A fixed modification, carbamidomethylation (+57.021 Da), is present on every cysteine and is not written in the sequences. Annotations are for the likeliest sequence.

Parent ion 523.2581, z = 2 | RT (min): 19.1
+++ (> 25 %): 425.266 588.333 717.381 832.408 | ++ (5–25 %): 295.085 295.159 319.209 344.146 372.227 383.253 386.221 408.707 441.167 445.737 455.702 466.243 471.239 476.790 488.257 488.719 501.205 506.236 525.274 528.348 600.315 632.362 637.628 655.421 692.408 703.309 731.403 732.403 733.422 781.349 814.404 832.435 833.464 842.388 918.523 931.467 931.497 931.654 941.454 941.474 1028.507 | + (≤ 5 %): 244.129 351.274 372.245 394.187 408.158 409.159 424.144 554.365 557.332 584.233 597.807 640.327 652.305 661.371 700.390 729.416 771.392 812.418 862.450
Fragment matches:
425.27,y3
588.33,y4
717.38,y5
832.41,y6
931.47,y7
466.24,y7++
295.16,y2-NH3
814.40,y6-H2O
441.17,b4-NH3
Proposed peptide: NVDEYIHR
Reliability: 0.99
Formula: C45H68N14O15
Bonds covered: 5 of 7
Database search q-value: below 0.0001
Observed mass: 1044.502 Da
Order not fixed by the main ion series: I6-R8

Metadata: The sample was obtained from Arabidopsis thaliana. Experimental condition: material: seedlings; time: 10 days; extract: anti-GFP immunoprecipitation. Peptides were generated by digestion with trypsin. Spectra from timsTOF Pro, fragmentation method CID.